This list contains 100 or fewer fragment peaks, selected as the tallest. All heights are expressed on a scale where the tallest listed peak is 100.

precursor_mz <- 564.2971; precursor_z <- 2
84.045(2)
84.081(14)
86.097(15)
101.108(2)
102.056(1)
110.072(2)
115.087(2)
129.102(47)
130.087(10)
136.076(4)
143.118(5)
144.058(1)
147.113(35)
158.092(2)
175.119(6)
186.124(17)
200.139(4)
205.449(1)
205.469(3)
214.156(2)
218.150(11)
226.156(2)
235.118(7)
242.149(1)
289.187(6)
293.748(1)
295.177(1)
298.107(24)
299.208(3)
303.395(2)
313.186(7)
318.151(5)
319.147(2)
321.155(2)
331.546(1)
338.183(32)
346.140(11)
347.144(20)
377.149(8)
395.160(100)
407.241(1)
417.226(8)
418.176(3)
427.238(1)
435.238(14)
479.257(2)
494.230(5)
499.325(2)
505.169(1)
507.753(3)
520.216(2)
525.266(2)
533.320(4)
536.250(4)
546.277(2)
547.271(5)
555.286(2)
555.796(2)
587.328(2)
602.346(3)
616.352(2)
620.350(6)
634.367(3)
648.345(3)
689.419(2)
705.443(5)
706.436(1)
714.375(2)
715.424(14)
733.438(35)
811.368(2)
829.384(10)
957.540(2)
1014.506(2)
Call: IGKPHTVPC[Trioxidation]K (probable)
Modifications: trioxidation on C9
Elemental formula: C48H82N14O15S
Calculated mass: 1126.5805 Da
Bonds covered: 7 of 9
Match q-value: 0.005
Protein match: Small ribosomal subunit protein uS5 (RPS2, P15880)
Position in protein: 174-183
Species: Homo sapiens
Peak identities:
m/z 84.081: Imm-K-NH3
m/z 86.097: Imm-L/I
m/z 101.108: Imm-K
m/z 110.072: Imm-H
m/z 129.102: y(1)-H2O
m/z 130.087: y(1)-NH3
m/z 143.118: a(2)
m/z 147.113: y(1)
m/z 186.124: internal-GK
m/z 226.156: internal-KP
m/z 235.118: internal-PH
m/z 298.107: y(2)
m/z 299.208: b(3)
m/z 338.183: internal-HTV
m/z 377.149: y(3)-H2O
m/z 395.160: y(3)
m/z 435.238: internal-PHTV
m/z 494.230: y(4)
m/z 507.753: y(9)++
m/z 533.320: b(5)
m/z 616.352: b(6)-H2O
m/z 634.367: b(6)
m/z 705.443: a(7)
m/z 715.424: b(7)-H2O
m/z 733.438: b(7)
m/z 829.384: y(7)
m/z 1014.506: y(9)

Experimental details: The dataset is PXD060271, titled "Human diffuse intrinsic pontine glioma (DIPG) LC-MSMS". The sample analysed here came from Homo sapiens. The study examines how H3.3K27M oncohistones drive CREB5/ID1 expression to sustain stem-like states in diffuse intrinsic pontine glioma (DIPG) cells, and how CREB5 works with the chromatin remodeler BRG1. This dataset is an anti-Flag immunoprecipitation mass spectrometry experiment in DIPG cells, comparing a Flag-tagged bait with an empty vector control. Conditions of this sample: material: cells; extract: anti-Flag immunoprecipitation. The protease here was trypsin. The fragmentation method was HCD, and the measurements were made on Q Exactive HF.